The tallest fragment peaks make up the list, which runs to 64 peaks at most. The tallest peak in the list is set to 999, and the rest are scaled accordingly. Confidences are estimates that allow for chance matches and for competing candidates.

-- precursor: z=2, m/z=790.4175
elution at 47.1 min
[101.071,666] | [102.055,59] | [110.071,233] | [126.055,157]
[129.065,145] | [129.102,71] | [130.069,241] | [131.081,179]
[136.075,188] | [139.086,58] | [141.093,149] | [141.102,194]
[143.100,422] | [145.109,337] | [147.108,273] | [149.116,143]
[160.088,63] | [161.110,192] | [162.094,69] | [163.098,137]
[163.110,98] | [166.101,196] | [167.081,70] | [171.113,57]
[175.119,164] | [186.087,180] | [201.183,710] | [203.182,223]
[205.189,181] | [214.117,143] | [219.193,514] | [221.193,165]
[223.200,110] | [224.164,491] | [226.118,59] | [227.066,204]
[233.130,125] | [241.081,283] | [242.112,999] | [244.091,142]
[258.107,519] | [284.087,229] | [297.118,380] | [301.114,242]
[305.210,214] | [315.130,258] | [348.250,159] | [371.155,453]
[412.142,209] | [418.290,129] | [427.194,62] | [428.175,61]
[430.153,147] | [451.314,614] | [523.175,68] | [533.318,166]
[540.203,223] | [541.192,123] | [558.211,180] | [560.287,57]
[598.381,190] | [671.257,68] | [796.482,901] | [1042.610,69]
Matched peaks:
451.31  y1
598.38  y2
796.48  y4
242.11  b2
371.16  b3
428.18  b4
671.26  b6
214.12  a2
297.12  internal QEG-H2O
301.11  internal GQD
315.13  internal QEG
430.15  internal EGQD
101.07  immonium Q
102.06  immonium E
305.21  tag ion
Plausible peptides: {"(+42.01)-AQEGQDIPTFK(+304.21)": "99%"}
Mods: acetylation on the N-terminus and an iTRAQ 8-plex tag on K11; Formula: C63[13C]7H110N17[15N]O23; Mass error: +0.5 ppm; Matched intensity: 36%; Source protein: GTP-binding nuclear protein Ran (Ran, Q9VZ23); Species: Drosophila melanogaster; Measured neutral mass: 1578.820 Da; Residues whose order the peaks leave open: A1-Q2, Q5-D6, P8-T9

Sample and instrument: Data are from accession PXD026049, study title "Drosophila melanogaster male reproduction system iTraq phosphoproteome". Source species: Drosophila melanogaster. Recorded for this sample: material: male reproductive system (testis, accessory gland, ejaculatory duct, ejaculatory bulb); extract: TiO2 phosphopeptide enrichment; mixed conditions: Wolbachia wMel-infected and uninfected males, 3 replicates each. Proteolytic enzyme: trypsin. Instrument = Q Exactive HF; fragmentation = HCD.